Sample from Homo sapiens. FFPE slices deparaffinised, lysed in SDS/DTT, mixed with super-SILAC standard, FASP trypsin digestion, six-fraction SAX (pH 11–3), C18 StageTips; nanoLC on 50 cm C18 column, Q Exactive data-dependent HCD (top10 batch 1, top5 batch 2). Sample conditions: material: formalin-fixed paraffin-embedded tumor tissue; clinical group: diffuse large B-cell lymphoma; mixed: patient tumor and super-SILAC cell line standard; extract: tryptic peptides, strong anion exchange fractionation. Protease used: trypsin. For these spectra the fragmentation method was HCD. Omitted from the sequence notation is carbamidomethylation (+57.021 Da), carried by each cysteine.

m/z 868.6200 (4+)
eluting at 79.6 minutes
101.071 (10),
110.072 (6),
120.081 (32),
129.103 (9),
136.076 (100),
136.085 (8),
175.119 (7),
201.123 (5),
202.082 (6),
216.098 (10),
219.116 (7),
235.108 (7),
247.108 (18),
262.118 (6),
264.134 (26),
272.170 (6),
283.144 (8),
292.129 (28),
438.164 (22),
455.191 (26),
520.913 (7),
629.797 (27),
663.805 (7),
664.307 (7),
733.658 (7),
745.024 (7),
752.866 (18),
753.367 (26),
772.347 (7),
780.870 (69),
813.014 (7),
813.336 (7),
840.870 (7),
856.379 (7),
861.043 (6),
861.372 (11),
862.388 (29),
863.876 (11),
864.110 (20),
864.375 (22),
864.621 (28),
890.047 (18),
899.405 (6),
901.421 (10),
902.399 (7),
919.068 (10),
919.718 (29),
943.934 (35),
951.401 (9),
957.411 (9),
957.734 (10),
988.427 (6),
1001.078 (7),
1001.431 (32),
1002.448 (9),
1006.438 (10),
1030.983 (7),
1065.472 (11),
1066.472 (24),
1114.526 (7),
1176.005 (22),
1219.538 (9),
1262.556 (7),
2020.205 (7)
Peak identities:
| m/z | ion |
|---|---|
| 175.119 | y1 |
| 272.170 | y2 |
| 901.421 | y7 |
| 663.805 | y11++ |
| 780.870 | y13++ |
| 520.913 | y13+++ |
| 862.388 | y14++ |
| 943.934 | y15++ |
| 1001.431 | y16++ |
| 1065.472 | y17++ |
| 813.014 | y20+++ |
| 1262.556 | y21++ |
| 861.043 | y22+++ |
| 890.047 | y23+++ |
| 919.068 | y24+++ |
| 957.411 | y25+++ |
| 1006.438 | y26+++ |
| 292.129 | b2 |
| 455.191 | b3 |
| 957.734 | b24+++ |
| 772.347 | y13-NH3++ |
| 438.164 | b3-NH3 |
| 101.071 | a1 |
| 264.134 | a2 |
| 864.110 | precursor-H2O++++ |
| 864.375 | precursor-NH3++++ |
| 110.072 | Imm-H |
| 120.081 | Imm-F |
| 136.076 | Imm-Y |
| 664.307 | y11++ 13C |
| 861.372 | y22+++ 13C |
| 864.621 | precursor-NH3++++ 13C |
Call: QYYFN[+0.9840]SSGSSGYQDYYPHGRPDHYEEAPR
Confidence: possible, 50%
Competing matches: QYYFNSSGSSGYQ[+0.9840]DYYPHGRPDHYEEAPR (unlikely, 35%); QYYFNSSGSSGYQDYYPHGRPDHYEEAPR with an M+1 precursor (unlikely, 10%)